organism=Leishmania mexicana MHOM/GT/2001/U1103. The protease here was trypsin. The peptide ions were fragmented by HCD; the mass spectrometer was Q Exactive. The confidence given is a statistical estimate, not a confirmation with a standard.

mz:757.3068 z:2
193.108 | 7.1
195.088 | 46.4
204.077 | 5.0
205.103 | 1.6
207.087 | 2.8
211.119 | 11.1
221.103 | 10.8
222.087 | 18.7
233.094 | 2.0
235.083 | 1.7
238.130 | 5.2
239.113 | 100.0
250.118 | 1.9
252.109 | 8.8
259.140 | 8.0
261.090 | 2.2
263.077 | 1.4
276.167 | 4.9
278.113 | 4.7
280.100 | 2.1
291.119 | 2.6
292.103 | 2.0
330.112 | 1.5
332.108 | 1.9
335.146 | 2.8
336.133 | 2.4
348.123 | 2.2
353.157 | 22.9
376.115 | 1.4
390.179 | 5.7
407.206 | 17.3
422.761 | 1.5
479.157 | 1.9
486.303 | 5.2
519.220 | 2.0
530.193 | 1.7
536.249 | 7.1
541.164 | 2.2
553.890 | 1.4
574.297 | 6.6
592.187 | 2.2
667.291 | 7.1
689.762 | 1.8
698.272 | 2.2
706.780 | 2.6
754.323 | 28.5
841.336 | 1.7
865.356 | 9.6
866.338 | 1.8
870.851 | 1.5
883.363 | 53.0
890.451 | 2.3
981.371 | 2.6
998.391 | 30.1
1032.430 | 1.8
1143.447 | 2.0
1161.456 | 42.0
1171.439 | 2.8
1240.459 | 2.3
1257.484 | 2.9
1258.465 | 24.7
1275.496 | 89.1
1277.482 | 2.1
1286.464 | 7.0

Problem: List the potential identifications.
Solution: THNYDESMEMTR
Certainty: 99%

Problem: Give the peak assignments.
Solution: 276.167 is y2 +TR; 407.206 is y3 +M; 536.249 is y4 +E; 667.291 is y5 +M; 754.323 is y6 +S; 883.363 is y7 +E; 998.391 is y8 +D; 1161.456 is y9 +Y; 1275.496 is y10 +N; 706.780 is y11(2+) +H; 239.113 is b2 +TH; 353.157 is b3 +N; 259.140 is y2-NH3; 390.179 is y3-NH3; 519.220 is y4-NH3; 865.356 is y7-H2O; 866.338 is y7-NH3; 981.371 is y8-NH3; 1143.447 is y9-H2O; 1257.484 is y10-H2O; 1258.465 is y10-NH3; 698.272 is y11-NH3(2+); 221.103 is b2-H2O; 335.146 is b3-H2O; 336.133 is b3-NH3; 211.119 is a2; 233.094 is int(MT); 250.118 is int(NY-CO); 252.109 is int(HN); 261.090 is int(ME); 278.113 is int(NY); 330.112 is int(ESM-H2O); 332.108 is int(DES); 348.123 is int(ESM)

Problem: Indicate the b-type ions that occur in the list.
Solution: b2 and b3.

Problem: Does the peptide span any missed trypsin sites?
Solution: Zero missed sites.

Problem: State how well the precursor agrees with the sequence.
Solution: Error in ppm: +1.1 (calculated m/z 757.3059).

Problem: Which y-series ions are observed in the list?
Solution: y2, y3, y4, y5, y6, y7, y8, y9, y10 and y11.